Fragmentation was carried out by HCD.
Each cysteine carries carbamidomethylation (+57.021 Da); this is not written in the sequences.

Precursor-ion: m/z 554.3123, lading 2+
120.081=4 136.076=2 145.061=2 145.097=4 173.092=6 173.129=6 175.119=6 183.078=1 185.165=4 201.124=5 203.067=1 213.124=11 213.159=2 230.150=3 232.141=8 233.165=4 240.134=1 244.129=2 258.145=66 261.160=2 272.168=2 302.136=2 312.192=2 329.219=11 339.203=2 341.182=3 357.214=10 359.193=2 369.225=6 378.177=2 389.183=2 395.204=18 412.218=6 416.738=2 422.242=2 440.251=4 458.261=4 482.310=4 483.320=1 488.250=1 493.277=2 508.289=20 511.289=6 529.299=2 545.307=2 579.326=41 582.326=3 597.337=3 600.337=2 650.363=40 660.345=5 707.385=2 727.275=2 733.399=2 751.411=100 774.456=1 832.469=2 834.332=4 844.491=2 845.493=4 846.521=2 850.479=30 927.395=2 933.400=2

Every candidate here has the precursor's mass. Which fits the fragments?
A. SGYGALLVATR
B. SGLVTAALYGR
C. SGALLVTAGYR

Answer: B

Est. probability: 0.99
Peak assignments: 751.411 -> y_7, 258.145 -> b_3, 579.326 -> y_5, 650.363 -> y_6, 850.479 -> y_8, 508.289 -> y_4, 395.204 -> y_3, 329.219 -> a_4, 357.214 -> b_4, 232.141 -> y_2, 175.119 -> y_1, 173.092 -> TA internal, 173.129 -> VT-CO internal, 511.289 -> b_6-H2O, 201.124 -> VT internal, 145.097 -> TA-CO internal, 185.165 -> LV-CO internal, 458.261 -> b_5, 440.251 -> b_5-H2O, 582.326 -> b_7-H2O, 230.150 -> a_3, 545.307 -> precursor-H2O²⁺, 529.299 -> b_6, 378.177 -> y_3-NH3, 832.469 -> y_8-H2O, 213.159 -> LV internal, 600.337 -> b_7, 339.203 -> b_4-H2O, 136.076 -> immonium Y, 145.061 -> b_2, 416.738 -> y_8-H2O²⁺, 244.129 -> TAA internal, 733.399 -> y_7-H2O, 240.134 -> b_3-H2O